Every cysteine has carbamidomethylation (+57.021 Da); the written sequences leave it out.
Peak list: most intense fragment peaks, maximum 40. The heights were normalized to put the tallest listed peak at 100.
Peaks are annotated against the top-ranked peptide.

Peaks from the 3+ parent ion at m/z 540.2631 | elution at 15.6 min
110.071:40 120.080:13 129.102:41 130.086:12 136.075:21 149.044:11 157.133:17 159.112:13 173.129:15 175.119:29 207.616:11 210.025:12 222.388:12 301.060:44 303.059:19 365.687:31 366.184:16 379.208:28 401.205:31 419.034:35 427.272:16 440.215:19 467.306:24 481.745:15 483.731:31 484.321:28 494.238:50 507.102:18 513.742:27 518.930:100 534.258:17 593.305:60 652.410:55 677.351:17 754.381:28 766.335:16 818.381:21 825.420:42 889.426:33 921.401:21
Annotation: 518.93 -> prec-CH4SO³⁺ | 593.31 -> y5 | 494.24 -> y4 | 825.42 -> b8-CH4SO | 110.07 -> immonium H | 889.43 -> b8 | 365.69 -> y6²⁺ | 401.21 -> y7²⁺ | 175.12 -> y1 | 754.38 -> b7-CH4SO | 379.21 -> y3 | 513.74 -> b9²⁺ | 818.38 -> b7 | 534.26 -> prec-H2O³⁺ | 120.08 -> immonium F
Putative peptide: RM(+15.99)QGSLEAHVN(+0.98)GFR
Confidence: 90%
Mass error: -0.4 ppm
Explained intensity: 50%
Backbone bonds with an ion: 6 of 13
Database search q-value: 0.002
Protein: FACT complex subunit SPT16 (SUPT16H, Q9Y5B9)
Organism: Homo sapiens
Stretches of unproven order: R1-E7, G12-F13

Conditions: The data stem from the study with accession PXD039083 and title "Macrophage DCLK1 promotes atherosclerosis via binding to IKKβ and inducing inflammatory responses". Organism of origin: Homo sapiens. Experimental condition: strain: HEK293T; material: cell lysate immunoprecipitate; genotype: Flag-DCLK1 overexpression; extract: co-immunoprecipitation. Enzyme used for proteolysis: trypsin. How were the spectra acquired? On Q Exactive Plus, using HCD.